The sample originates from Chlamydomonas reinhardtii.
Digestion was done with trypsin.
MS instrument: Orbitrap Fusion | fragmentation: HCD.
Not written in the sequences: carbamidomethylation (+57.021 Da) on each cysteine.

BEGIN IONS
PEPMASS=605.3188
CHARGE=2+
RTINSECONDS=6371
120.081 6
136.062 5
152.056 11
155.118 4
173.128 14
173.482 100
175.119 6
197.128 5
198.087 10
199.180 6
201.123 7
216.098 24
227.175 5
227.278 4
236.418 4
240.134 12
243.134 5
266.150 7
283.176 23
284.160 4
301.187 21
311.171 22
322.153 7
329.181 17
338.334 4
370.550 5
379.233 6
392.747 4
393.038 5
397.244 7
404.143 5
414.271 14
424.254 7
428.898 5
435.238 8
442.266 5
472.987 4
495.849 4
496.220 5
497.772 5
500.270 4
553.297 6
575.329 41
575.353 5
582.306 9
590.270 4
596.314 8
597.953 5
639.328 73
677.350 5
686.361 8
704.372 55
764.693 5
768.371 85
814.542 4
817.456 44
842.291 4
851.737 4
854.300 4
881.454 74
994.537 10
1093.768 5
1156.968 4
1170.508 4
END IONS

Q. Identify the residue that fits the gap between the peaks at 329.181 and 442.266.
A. The gap is 113.085, which matches leucine or isoleucine (L/I), residue mass 113.084.

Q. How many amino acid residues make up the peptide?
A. Length: 11 residues.

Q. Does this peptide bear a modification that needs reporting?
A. Yes. To report: oxidation on M10.

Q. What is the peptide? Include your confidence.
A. AGSLLEGFLM(+15.99)R
Confidence in the match: 99%

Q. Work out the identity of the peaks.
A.
120.081 imm. F
173.128 int. SL-CO
175.119 y1
198.087 b3-H2O
199.180 int. LL-CO
201.123 int. SL
216.098 b3
227.175 int. LL
243.134 int. LE
301.187 a4
311.171 b4-H2O
322.153 y2
329.181 b4
414.271 a5
424.254 b5-H2O
435.238 y3
442.266 b5
497.772 y8^2+
553.297 b6-H2O
575.329 y5-CH4SO
582.306 y4
596.314 prec-H2O^2+
639.328 y5
704.372 y6-CH4SO
768.371 y6
817.456 y7-CH4SO
881.454 y7
994.537 y8

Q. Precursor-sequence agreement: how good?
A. The theoretical m/z is 605.3184, which gives an error of +0.6 ppm.

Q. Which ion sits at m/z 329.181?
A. The peak at m/z 329.181 is b4: the first 4 residues (AGSL), charge 1+.

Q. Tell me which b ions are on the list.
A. b3, b4 and b5.

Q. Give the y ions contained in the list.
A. y1, y2, y3, y4, y5, y6, y7 and y8.